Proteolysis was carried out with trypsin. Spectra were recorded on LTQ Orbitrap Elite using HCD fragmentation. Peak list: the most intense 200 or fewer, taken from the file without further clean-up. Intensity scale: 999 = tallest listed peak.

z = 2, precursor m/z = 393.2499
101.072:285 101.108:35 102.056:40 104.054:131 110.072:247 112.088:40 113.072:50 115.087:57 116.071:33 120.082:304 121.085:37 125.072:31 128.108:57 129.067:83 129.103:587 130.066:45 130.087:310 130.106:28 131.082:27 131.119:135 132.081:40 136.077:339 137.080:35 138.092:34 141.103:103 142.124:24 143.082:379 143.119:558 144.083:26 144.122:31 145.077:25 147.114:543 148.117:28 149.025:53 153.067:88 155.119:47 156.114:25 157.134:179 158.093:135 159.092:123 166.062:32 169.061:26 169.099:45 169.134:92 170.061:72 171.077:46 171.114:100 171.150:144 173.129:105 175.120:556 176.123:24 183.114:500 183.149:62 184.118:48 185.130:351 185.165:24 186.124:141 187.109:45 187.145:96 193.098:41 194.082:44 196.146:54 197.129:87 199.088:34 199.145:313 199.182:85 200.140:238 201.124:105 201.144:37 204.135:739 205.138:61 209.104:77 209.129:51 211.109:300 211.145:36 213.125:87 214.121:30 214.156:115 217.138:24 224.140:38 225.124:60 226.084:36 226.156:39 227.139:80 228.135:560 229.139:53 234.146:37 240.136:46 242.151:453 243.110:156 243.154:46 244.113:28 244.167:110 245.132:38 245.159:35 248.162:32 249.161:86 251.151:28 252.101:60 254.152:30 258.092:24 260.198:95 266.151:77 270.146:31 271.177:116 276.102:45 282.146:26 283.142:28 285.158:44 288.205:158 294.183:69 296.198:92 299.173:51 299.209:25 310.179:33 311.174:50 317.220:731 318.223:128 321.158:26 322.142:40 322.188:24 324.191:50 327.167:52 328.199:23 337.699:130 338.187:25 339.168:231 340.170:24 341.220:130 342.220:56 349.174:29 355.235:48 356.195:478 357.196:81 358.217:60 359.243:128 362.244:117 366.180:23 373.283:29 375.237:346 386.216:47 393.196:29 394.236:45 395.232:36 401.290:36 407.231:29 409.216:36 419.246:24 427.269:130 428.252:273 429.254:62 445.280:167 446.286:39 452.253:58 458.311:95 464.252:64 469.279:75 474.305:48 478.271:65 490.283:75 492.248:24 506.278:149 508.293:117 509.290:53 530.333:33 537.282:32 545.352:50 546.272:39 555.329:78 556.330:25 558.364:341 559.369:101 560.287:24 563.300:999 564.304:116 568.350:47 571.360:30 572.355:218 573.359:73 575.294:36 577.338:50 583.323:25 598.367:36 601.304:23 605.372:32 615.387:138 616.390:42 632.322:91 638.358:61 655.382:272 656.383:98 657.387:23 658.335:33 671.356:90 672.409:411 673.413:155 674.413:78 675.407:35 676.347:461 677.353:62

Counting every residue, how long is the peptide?
Residue count: 7.

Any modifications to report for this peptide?
None to report.

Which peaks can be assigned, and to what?
147.114 = y1 | 204.135 = y2 | 317.220 = y3 | 445.280 = y4 | 558.364 = y5 | 672.409 = y6 | 228.135 = b2 | 341.220 = b3 | 469.279 = b4 | 129.103 = y1-H2O | 130.087 = y1-NH3 | 186.124 = y2-H2O | 187.109 = y2-NH3 | 299.209 = y3-H2O | 427.269 = y4-H2O | 428.252 = y4-NH3 | 655.382 = y6-NH3 | 211.109 = b2-NH3 | 324.191 = b3-NH3 | 452.253 = b4-NH3 | 200.140 = a2 | 299.173 = QIG internal | 355.235 = LQI internal | 356.195 = NLQ internal | 101.072 = imm(Q) | 101.108 = imm(K) | 130.106 = y1-H2O iso1 | 148.117 = y1 iso1 | 201.144 = a2 iso1 | 205.138 = y2 iso1 | 229.139 = b2 iso1 | 318.223 = y3 iso1 | 342.220 = b3 iso1 | 357.196 = NLQ internal iso1 | 429.254 = y4-NH3 iso1 | 446.286 = y4 iso1 | 559.369 = y5 iso1 | 656.383 = y6-NH3 iso1 | 657.387 = y6-NH3 iso2 | 673.413 = y6 iso1 | 674.413 = y6 iso2

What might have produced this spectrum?
LNLQIGK
How sure: high

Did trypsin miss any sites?
Count: 0.

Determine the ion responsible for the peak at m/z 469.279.
You are looking at b4 at m/z 469.279, which corresponds to the first 4 residues (LNLQ), charge 1+.

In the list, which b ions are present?
b2, b3 and b4.